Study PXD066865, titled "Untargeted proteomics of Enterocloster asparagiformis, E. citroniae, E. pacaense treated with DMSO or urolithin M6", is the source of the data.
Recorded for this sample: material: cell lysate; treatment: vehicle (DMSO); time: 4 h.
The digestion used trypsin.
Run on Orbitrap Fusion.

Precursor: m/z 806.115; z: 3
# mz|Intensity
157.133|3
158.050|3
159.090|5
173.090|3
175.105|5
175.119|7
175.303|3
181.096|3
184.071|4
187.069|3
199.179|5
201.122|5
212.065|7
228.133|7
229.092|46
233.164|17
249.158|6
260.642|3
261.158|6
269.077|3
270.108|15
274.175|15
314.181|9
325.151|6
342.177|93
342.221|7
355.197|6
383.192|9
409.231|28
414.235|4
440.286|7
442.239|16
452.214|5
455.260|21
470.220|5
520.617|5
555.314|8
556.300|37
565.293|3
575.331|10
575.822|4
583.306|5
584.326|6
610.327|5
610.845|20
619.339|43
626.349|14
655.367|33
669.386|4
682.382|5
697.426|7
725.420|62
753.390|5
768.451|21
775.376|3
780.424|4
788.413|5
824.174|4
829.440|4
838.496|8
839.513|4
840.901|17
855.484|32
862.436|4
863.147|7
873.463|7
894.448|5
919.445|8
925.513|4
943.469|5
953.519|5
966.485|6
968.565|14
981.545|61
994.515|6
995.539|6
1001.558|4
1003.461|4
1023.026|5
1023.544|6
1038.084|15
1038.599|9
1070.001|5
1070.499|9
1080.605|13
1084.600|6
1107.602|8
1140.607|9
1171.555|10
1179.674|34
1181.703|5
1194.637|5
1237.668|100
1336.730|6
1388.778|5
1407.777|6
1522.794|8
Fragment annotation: 175.119 y1; 409.231 y3; 556.300 y4; 655.367 y5; 768.451 y6; 855.484 y7; 968.565 y8; 1140.607 y10; 1237.668 y11; 619.339 y11²⁺; 1336.730 y12; 1407.777 y13; 1522.794 y14; 981.545 y18²⁺; 1038.084 y19²⁺; 229.092 b2; 342.177 b3; 455.260 b4; 1080.605 b10; 1179.674 b11; 610.327 y11-H2O²⁺; 753.390 y14-NH3²⁺; 212.065 b2-NH3; 325.151 b3-NH3; 314.181 a3; 201.122 int(LS); 228.133 int(NL); 270.108 int(PGD); 383.192 int(DAVP); 414.235 int(KDAV); 440.286 int(PTLK); 555.314 int(PTLKD); 583.306 int(PGDLSL); 626.349 int(PTLKDA)
Suggested sequence: NNLIPTLKDAVPGDLSLVFPHR
Match confidence: 99%
Next best: none
Modified residues: none | Molecular formula: C110H178N30O31 | Cleavages seen: 15 of 21 | Precursor neutral mass: 2415.323 Da